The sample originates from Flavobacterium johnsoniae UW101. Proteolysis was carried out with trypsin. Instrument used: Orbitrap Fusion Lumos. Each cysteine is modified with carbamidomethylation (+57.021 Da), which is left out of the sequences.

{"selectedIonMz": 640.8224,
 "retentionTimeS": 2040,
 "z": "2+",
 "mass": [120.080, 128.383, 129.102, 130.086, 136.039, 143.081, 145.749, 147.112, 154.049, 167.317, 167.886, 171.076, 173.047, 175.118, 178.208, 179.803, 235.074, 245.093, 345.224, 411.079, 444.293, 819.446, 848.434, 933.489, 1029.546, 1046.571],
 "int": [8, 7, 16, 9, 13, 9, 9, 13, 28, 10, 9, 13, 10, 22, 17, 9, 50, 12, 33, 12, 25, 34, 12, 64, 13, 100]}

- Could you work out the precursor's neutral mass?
  Neutral mass: 1279.630 Da; formula: (m/z − 1.00728) × 2.

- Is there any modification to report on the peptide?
  Yes. To report: oxidation on M2.

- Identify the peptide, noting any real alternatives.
  SM[Oxidation]LNNNFVGLR (99%)

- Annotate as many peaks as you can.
  y9 = 1046.571; y8 = 933.489; b2 = 235.074; y7 = 819.446; y3 = 345.224; y4 = 444.293; y1 = 175.118; b2-CH4SO = 171.076; y9-NH3 = 1029.546; Imm-F = 120.080

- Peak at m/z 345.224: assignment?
  m/z 345.224 corresponds to y3, i.e. the last 3 residues (GLR), charge 1+.